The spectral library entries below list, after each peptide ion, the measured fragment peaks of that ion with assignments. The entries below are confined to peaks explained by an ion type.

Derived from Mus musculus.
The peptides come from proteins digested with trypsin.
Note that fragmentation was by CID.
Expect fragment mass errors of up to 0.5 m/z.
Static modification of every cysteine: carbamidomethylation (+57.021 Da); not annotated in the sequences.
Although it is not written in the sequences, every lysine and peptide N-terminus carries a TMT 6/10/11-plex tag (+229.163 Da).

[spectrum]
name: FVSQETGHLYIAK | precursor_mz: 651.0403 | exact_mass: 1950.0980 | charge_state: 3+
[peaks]
[376.2,308] [y1]; [447.3,364] [y2]; [558.2,827] [b8^2]; [560.2,355] [y3]; [566.2,121] [y8^2]
[614.8,999] [b9^2]; [644.9,393] [prec-H2O^3]; [696.3,753] [b10^2]; [723.2,610] [y4]; [724.3,85] [y4 iso1]
[752.8,553] [b11^2]; [788.4,204] [b12^2 or y12^2]; [820.5,122] [b5]; [836.3,224] [y5]; [978.5,125] [b7]
Assignment confidence: 0.99

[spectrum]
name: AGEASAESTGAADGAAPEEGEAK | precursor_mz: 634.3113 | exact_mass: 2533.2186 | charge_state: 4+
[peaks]
[376.2,610] [y1]; [377.2,101] [y1 iso1]; [447.4,532] [y2]; [448.3,93] [y2 iso1]; [485.8,79] [y7-H2O^2]
[494.9,784] [y7^2]; [566.0,157] [y9^2]; [576.4,81] [y3]; [581.4,757] [b11^2]; [594.5,591] [y10^2]
[617.0,750] [b12^2]; [652.0,554] [y11^2]; [674.7,80] [b13^2]; [687.5,422] [y12^2]; [702.8,176] [b14^2]
[723.1,216] [y13^2]; [729.5,84] [b15-H2O^2]; [738.5,999] [b15^2]; [751.6,415] [y14^2]; [765.0,277] [b16-H2O^2]
[774.0,898] [b16^2]; [845.4,136] [b7 or y16^2]
Assignment confidence: 0.99

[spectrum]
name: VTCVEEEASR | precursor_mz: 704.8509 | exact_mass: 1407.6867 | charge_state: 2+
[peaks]
[329.3,213] [b1]; [333.3,246] [y3]; [430.2,105] [b2]; [462.3,297] [y4]; [590.2,149] [b3]
[591.2,329] [y5]; [696.0,999] [prec-H2O^2]; [818.3,498] [b5]; [947.3,457] [b6]; [1076.5,488] [b7]
[1080.5,654] [y9]; [1147.4,126] [b8]
Assignment confidence: 0.99